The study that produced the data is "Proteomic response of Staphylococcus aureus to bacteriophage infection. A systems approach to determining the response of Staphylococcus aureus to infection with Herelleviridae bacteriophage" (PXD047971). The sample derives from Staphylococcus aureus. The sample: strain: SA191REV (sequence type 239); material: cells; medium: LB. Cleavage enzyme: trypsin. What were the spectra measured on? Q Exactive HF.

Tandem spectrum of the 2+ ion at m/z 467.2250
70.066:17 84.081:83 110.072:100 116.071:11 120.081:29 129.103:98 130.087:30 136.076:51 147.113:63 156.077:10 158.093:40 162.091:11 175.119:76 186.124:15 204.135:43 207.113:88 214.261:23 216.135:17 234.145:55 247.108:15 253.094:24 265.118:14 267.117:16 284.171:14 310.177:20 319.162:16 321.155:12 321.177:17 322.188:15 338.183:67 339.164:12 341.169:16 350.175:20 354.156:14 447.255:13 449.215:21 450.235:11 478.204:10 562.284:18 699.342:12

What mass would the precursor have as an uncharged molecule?
Computed: 932.435 Da. Method: (m/z − 1.00728) × 2.

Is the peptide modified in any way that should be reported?
None to report.

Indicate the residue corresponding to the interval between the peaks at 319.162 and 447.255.
A residue mass of 128.095, that of lysine (K), matches the observed gap of 128.093.

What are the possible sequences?
* SFHDKDGK [99%]

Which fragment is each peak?
y1	147.113
y2	204.135
y3	319.162
y4	447.255
y5	562.284
y6	699.342
y6++	350.175
y1-H2O	129.103
y1-NH3	130.087
y2-H2O	186.124
y6-H2O++	341.169
b3-H2O	354.156
a2	207.113
imm K-NH3	84.081
imm H	110.072
imm F	120.081

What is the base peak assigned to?
The signal at m/z 110.072 is annotated imm H: the immonium ion of histidine.

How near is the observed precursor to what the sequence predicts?
Using the theoretical m/z of 467.2249, one obtains an error of +0.3 ppm.